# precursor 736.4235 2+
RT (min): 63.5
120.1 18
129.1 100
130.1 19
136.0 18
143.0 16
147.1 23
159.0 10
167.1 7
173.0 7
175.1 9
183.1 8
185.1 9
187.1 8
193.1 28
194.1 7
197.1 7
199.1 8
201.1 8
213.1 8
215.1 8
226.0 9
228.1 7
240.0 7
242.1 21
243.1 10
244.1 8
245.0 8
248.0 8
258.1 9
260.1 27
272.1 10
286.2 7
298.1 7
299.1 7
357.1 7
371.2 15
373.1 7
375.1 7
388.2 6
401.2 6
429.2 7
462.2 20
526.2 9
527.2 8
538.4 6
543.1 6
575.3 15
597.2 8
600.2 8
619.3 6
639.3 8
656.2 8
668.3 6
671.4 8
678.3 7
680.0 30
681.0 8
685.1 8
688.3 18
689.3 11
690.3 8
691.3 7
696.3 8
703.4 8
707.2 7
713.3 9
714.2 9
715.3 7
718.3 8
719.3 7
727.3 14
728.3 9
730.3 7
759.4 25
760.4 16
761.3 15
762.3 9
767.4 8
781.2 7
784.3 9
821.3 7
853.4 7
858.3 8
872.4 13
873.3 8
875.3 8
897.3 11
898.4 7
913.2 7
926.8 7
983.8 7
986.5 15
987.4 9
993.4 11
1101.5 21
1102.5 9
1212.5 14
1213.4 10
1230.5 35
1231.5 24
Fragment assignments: y1 +K 147.1 | y2 +L 260.1 | y3 +D 375.1 | y4 +S 462.2 | y5 +L 575.3 | y6 +L 688.3 | y7 +A 759.4 | y8 +L 872.4 | y9 +N 986.5 | y10 +D 1101.5 | y11 +E 1230.5 | y12²⁺ +K 680.0 | b2 +LK 242.1 | b3 +E 371.2 | b5 +DN 600.2 | b6 +L 713.3 | b7 +A 784.3 | b8 +L 897.3 | b11 +LSD 1212.5 | y1-H2O 129.1 | b6-NH3 696.3 | b7-NH3 767.4 | precursor-H2O²⁺ 727.3 | y8 isotope 873.3 | b8 isotope 898.4 | y9 isotope 987.4 | y10 isotope 1102.5 | b11 isotope 1213.4 | y11 isotope 1231.5
Sequence: LKEDNLALLSDLK, very strong, 99%
PTMs: none
Chemical formula: C65H114N16O22
Mass error: +2.1 ppm
Share of listed intensity explained: 46%
Backbone bonds with an ion: 12 of 12
Order not fixed by the main ion series: none

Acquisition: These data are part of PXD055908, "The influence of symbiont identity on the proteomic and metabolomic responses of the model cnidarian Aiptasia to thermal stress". Material from Exaiptasia diaphana was analysed. Sample details: material: host tissue fraction (symbionts removed). Digestion of the proteins employed trypsin. These are HCD spectra acquired on Orbitrap Fusion Lumos. Fragment m/z values are accurate only to about 0.5.